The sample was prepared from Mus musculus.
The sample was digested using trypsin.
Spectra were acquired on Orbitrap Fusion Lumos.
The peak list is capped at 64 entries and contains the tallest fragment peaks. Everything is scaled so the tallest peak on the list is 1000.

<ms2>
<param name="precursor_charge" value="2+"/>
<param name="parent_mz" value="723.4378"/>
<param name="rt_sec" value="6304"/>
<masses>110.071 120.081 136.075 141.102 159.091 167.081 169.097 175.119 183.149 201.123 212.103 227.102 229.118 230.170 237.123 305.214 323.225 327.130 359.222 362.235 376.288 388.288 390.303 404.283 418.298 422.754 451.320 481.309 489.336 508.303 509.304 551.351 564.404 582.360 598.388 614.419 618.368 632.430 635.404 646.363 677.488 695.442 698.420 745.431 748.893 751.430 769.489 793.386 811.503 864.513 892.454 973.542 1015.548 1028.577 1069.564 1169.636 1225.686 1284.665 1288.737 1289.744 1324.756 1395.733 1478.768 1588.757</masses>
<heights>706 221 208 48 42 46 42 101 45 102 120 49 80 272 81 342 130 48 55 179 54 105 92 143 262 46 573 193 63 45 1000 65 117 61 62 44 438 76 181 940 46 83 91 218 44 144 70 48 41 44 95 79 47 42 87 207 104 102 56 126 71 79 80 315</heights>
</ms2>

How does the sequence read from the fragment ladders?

Converting the precursor at m/z 723.4378 (2+) to neutral mass gives 1444.861 Da.

y series, read from the C-terminus, starting from water plus a proton (19.018):
y1 451.320: +432.302 = K(+304.21)
y2 582.360: +131.040 = M
y3 695.442: +113.082 = L/I
y? 1028.577: +333.135 = tentatively F + W, order unknown
Beyond the last y ion, up to the whole peptide (MH+): 417.29 = L/I with the terminal +304.21

Start at 1.007 (a proton) and follow the b series from the N-terminus:
b1 418.298: +417.291 = L/I with the terminal +304.21
b2 489.336: +71.038 = A
b4 751.430: +262.094 = tentatively D + F, or M + M, order unknown
b5 864.513: +113.083 = L/I
Gap from the last b ion to MH+ - H2O: 563.34 = tentatively K(+304.21) + M, order unknown

Sequence with mass gaps: [TMTpro]-LA[262.094 Da]LMK[TMTpro]. Any L could be I.

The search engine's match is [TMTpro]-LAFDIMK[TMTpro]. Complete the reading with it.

262.094 = FD (calculated 262.095)
Its calculated mass is 1444.861 Da, and the precursor gives 1444.861.

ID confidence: 95%
What each peak is: 120.081 imm F; 305.214 intact tag; 390.303 a(1); 418.298 b(1); 451.320 y(1); 489.336 b(2); 582.360 y(2); 695.442 y(3); 751.430 b(4); 864.513 b(5); 1028.577 y(6)